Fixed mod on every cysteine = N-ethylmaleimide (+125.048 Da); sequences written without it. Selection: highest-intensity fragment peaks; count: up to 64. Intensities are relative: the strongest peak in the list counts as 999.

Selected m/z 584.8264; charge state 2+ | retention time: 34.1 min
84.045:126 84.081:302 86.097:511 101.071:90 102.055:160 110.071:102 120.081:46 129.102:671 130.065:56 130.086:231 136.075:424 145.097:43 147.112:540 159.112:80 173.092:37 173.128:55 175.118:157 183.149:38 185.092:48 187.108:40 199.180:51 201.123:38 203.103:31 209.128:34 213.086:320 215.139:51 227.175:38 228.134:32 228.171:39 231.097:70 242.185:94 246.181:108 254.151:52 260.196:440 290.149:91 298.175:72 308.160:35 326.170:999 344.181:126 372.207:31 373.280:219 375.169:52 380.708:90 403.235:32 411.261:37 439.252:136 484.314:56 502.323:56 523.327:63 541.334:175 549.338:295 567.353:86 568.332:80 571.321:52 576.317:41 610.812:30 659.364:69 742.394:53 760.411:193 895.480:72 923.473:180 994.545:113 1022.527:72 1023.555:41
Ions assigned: imm. Q-NH3 (84.045), imm. K-NH3 (84.081), imm. L/I (86.097), imm. Q (101.071), imm. F (120.081), y_1-H2O+ (129.102), y_1-NH3+ (130.086), imm. Y (136.075), y_1+ (147.112), y_2-H2O+ (228.171), y_2+ (246.181), b_6++ (380.708), p-NH3++ (576.317), b_5+ (659.364), b_6-H2O+ (742.394), b_6+ (760.411), a_7+ (895.480), b_7+ (923.473), y_8-H2O+ (994.545)
Top candidate: RFQINTYVK
Assignment confidence: 0.99
Chemical formula: C54H85N15O14
Calculated monoisotopic mass: 1167.6400 Da
Precursor error: -1.5 ppm
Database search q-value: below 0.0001
From protein: Lysosome membrane protein 2 (Scarb2, P27615)
Neutral mass: 1167.638 Da
Residues whose order the peaks leave open: R1-N5

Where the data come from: The sample was sourced from Rattus norvegicus. Mitochondria isolated from perfused hearts; proteins briefly run into SDS-PAGE, single band excised, trypsin digested; label-free LC-MS/MS on Q Exactive HF. The sample: material: cardiac mitochondria; treatment: ex vivo ischemia-reperfusion; medium: hyperglycemic Krebs-Henseleit buffer. For digestion, trypsin was used. Spectrometer: Q Exactive HF.